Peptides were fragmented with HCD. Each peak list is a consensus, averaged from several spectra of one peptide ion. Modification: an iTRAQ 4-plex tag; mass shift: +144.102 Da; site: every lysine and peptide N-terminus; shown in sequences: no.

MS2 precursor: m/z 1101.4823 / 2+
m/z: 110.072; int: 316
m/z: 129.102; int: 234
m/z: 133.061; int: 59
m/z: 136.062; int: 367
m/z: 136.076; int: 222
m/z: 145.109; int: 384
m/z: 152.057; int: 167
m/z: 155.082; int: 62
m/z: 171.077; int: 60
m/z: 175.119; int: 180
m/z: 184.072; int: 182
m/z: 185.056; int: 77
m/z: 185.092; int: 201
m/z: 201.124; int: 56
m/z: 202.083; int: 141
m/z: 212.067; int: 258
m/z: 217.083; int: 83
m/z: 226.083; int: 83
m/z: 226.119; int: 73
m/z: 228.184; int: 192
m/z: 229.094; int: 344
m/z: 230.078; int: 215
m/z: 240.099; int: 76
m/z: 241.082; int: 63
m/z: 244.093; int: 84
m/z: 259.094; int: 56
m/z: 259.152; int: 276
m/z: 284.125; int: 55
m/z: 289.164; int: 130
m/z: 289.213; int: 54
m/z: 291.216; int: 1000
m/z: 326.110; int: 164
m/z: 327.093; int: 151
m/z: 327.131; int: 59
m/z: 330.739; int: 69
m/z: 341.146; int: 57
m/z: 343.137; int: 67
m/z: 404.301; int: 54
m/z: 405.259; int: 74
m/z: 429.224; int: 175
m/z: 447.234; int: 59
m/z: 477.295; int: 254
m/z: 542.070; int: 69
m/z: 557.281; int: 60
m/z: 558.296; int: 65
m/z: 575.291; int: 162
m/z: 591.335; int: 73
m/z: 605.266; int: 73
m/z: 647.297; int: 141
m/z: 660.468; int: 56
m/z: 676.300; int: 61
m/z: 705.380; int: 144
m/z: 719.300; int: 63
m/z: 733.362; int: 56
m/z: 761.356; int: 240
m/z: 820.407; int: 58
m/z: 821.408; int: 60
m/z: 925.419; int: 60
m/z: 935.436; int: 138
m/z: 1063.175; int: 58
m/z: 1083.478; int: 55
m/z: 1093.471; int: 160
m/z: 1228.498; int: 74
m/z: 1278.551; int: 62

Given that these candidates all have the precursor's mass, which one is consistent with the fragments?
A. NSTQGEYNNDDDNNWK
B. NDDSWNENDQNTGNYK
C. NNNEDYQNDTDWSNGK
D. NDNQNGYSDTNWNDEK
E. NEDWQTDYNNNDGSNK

A, i.e. NSTQGEYNNDDDNNWK.

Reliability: 99%
Interpreted peaks:
m/z 136.076: Imm-Y
m/z 145.109: whole tag
m/z 259.152: b1
m/z 291.216: y1
m/z 429.224: b3-18
m/z 447.234: b3
m/z 477.295: y2
m/z 557.281: b4-18
m/z 575.291: b4
m/z 591.335: y3
m/z 705.380: y4
m/z 733.362: a6
m/z 761.356: b6
m/z 820.407: y5
m/z 821.408: y5 isotope
m/z 935.436: y6
m/z 1278.551: y9